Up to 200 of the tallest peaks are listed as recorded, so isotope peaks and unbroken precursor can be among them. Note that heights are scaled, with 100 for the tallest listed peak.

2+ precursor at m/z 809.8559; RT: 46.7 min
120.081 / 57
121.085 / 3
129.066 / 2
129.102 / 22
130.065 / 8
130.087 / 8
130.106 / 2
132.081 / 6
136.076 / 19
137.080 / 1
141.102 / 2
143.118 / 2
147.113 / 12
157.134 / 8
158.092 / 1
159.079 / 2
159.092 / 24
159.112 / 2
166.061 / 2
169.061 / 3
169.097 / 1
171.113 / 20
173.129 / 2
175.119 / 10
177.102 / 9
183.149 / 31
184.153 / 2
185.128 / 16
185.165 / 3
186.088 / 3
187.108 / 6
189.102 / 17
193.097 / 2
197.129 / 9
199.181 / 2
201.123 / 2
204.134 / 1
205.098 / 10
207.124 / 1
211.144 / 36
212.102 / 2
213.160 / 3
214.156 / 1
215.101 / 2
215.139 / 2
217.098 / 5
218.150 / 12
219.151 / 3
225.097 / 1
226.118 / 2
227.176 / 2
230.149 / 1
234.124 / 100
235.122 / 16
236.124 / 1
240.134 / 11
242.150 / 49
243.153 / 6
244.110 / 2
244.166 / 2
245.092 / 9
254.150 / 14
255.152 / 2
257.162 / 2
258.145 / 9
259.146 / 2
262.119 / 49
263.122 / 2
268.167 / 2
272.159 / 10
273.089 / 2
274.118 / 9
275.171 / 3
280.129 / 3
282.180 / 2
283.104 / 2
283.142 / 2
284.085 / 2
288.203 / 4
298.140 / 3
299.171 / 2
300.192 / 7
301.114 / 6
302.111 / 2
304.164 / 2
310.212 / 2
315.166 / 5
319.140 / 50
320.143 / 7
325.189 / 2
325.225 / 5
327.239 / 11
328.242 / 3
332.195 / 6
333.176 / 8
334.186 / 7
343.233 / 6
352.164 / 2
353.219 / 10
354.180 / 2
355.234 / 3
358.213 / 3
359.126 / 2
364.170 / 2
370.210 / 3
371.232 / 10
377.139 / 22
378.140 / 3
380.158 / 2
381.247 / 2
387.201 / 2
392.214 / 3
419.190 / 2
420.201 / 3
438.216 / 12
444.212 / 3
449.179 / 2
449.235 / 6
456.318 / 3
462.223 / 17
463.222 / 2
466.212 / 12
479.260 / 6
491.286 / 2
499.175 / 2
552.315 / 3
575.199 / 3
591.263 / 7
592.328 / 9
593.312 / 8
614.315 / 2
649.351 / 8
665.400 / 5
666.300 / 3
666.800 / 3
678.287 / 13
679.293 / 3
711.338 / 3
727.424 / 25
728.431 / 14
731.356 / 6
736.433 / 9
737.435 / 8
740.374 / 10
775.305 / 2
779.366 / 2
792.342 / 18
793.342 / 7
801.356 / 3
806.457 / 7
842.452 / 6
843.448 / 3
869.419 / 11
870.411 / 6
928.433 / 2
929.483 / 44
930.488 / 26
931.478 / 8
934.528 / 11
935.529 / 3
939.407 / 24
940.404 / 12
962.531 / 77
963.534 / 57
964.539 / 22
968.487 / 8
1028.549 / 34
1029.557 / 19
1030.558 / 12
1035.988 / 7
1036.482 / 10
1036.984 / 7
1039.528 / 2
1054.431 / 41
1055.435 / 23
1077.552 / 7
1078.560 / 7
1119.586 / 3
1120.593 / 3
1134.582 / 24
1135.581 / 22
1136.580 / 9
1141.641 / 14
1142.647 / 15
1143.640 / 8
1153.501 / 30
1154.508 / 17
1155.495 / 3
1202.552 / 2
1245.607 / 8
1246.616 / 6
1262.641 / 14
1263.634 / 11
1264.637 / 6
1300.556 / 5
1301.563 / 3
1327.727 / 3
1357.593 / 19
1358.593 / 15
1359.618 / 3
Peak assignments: 120.08 imm(F), 121.09 imm(F)+i, 129.10 y1-18, 130.09 y1-17, 130.11 y1-18+i, 147.11 y1, 201.12 y2-17, 218.15 y2, 219.15 y2+i, 234.12 a2, 244.11 b2-18, 262.12 b2, 263.12 b2+i, 304.16 int(GFV), 315.17 y3-18, 319.14 b3, 320.14 b3+i, 333.18 y3, 352.16 int(FGF), 419.19 int(GFVD), 438.22 a4, 444.21 y4-18, 462.22 y4, 463.22 y4+i, 466.21 b4, 591.26 y5, 678.29 y6, 679.29 y6+i, 775.31 y7-17, 792.34 y7, 793.34 y7+i, 939.41 y8, 940.40 y8+i, 1054.43 y9, 1055.44 y9+i, 1153.50 y10, 1154.51 y10+i, 1300.56 y11, 1301.56 y11+i, 1357.59 y12, 1358.59 y12+i
Match: [+57.0215]-GFGFVDFNSEEDAK 0.70

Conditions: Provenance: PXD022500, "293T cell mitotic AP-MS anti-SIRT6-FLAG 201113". The material is from Homo sapiens. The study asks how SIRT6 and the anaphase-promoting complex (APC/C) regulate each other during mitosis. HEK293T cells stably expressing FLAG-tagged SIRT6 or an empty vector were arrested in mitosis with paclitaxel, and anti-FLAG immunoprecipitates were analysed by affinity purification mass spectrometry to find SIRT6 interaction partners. The sample: strain: HEK293T; material: cells; treatment: paclitaxel (mitotic arrest); time: mitosis; medium: DMEM with 10% fetal bovine serum; extract: anti-FLAG immunoprecipitation, in-gel digest. Digestion was done with trypsin. Measured on Q Exactive HF (HCD).